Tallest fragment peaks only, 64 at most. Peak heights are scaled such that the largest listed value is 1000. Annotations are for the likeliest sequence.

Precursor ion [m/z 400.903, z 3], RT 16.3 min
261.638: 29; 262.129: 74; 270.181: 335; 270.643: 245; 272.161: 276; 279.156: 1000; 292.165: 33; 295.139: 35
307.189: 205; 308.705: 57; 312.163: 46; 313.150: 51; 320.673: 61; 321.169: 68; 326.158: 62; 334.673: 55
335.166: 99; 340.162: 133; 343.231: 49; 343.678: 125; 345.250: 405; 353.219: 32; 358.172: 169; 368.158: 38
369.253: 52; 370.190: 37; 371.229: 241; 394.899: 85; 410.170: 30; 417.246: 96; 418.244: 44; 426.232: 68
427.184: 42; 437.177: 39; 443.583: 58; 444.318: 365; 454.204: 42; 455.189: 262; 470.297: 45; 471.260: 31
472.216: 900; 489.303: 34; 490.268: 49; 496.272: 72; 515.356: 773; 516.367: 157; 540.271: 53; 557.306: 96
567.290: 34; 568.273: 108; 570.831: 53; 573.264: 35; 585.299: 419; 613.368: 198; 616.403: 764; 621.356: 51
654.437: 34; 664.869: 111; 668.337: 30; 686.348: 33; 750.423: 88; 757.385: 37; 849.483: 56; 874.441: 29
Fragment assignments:
- int AVV, 270.18
- y6++, 308.71
- b7-H2O++, 334.67
- b7-NH3++, 335.17
- b4-H2O, 340.16
- b7++, 343.68
- y3, 345.25
- b4, 358.17
- int AVVV, 369.25
- b8-H2O++, 370.19
- int TAVV, 371.23
- precursor-H2O+++, 394.90
- y4, 444.32
- b5-H2O, 454.20
- b5-NH3, 455.19
- int KDNI, 471.26
- b5, 472.22
- y5, 515.36
- a6, 557.31
- b6-H2O, 567.29
- b6-NH3, 568.27
- b6, 585.30
- y6, 616.40
- b7-H2O, 668.34
- b7, 686.35
- b8, 757.39
Matches:
1. GGKDNITAVVVK	0.99
Mods: none
Molecular formula: C52H93N15O17
Share of listed intensity explained: 60%
Bond coverage: 6 of 11
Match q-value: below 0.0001
Organism: Myxococcus xanthus
Probably co-isolated: IGTSTYKVHPVLER/4 at m/z 400.73, with b3 272.16, y3 417.25, y5 613.37, y6 750.42

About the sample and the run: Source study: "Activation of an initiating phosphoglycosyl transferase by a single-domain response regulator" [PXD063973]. The sample analysed here came from Myxococcus xanthus DK 1622. Sample conditions: strain: DK1622 background; material: cells. Protease for the digest: trypsin. Mass spectrometer Orbitrap Exploris 480, fragmentation HCD.